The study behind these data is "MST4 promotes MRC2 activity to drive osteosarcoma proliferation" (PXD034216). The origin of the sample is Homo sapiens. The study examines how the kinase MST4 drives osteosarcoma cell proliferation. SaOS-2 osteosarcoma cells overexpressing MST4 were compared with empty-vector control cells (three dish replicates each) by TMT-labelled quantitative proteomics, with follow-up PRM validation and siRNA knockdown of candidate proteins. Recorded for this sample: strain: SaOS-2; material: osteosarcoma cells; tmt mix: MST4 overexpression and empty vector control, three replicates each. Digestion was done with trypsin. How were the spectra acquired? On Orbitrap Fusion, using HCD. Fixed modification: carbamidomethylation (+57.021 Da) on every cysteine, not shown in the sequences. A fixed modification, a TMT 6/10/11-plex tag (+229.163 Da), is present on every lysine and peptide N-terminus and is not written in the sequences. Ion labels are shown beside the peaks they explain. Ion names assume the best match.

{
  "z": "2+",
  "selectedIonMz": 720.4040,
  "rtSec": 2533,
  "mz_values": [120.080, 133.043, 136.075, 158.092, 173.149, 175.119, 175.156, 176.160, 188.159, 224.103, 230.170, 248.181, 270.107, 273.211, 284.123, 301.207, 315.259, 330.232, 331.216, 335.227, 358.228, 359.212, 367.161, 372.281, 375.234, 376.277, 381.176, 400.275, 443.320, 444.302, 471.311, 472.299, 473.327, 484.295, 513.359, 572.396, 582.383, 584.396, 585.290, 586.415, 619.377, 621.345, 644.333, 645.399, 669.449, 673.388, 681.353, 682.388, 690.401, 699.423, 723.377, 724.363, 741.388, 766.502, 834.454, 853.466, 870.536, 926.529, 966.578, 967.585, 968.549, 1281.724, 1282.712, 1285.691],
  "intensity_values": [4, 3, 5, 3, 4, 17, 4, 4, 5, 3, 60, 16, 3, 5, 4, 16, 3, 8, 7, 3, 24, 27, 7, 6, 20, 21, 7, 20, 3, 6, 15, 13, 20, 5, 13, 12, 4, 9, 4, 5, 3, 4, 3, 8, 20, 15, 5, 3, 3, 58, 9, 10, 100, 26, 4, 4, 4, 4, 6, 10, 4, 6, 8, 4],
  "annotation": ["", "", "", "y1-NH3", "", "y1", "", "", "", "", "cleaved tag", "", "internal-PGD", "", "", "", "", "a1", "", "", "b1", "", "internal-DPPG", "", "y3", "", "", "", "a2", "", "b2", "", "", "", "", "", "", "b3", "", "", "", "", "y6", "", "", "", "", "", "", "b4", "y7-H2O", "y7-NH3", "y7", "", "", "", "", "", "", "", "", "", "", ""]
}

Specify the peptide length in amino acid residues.
11 amino acid residues.

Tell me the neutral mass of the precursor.
Neutral mass: 1438.793 Da; formula: (m/z − 1.00728) × 2.

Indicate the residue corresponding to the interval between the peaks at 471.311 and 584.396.
The gap comes to 113.085. The residue that fits is leucine or isoleucine (L/I), residue mass 113.084.

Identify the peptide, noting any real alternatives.
1) QLLDPPGDLSR (secure, 99%)

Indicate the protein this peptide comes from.
Up-regulator of cell proliferation (URGCP, Q8TCY9), residues 837 to 847.

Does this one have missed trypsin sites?
No missed cleavages.